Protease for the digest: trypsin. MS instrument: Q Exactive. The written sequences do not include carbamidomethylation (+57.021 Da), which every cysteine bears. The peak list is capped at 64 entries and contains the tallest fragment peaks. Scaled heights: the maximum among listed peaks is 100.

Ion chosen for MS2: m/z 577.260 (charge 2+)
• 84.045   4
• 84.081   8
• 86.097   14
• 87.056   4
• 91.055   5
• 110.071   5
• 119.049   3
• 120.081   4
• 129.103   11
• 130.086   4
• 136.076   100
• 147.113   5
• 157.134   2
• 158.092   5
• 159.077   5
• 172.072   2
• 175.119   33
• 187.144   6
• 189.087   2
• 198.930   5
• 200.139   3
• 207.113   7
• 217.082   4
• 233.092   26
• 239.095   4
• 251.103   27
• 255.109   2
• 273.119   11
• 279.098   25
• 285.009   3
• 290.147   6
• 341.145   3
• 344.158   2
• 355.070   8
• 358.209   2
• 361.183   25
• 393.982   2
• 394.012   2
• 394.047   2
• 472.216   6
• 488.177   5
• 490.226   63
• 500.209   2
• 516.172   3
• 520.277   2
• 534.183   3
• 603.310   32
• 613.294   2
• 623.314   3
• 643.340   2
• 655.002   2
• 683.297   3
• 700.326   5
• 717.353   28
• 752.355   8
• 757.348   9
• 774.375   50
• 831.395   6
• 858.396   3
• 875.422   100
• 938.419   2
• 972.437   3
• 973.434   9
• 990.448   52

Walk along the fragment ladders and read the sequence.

Precursor m/z = 577.260, charge = 2+, neutral mass = 1152.505 Da.

y series, C-terminal end first, starting from the mass of water plus a proton (19.018):
y1 175.119: +156.101 = R
y2 290.147: +115.028 = D
y3 361.183: +71.036 = A
y4 490.226: +129.043 = E
y5 603.310: +113.084 = L/I
y6 717.353: +114.043 = N
y7 774.375: +57.022 = G
y8 875.422: +101.047 = T
y9 990.448: +115.026 = D
Mass difference, last y ion to MH+: 163.06 = Y

The matching peptide is YDTGNIEADR; 1152.505 Da is its calculated mass. The steps do not tell L from I, so the letters chosen there are not shown by the ladders.

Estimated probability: 99%
Peak assignments: 175.119 y1, 290.147 y2, 361.183 y3, 490.226 y4, 603.310 y5, 717.353 y6, 774.375 y7, 875.422 y8, 990.448 y9, 279.098 b2, 158.092 y1-NH3, 273.119 y2-NH3, 344.158 y3-NH3, 472.216 y4-H2O, 700.326 y6-NH3, 757.348 y7-NH3, 858.396 y8-NH3, 972.437 y9-H2O, 534.183 b5-NH3, 251.103 a2, 159.077 internal TG, 172.072 internal GN, 189.087 internal DT-CO, 217.082 internal DT, 84.045 E-H2O immonium, 86.097 L/I immonium, 87.056 N immonium, 136.076 Y immonium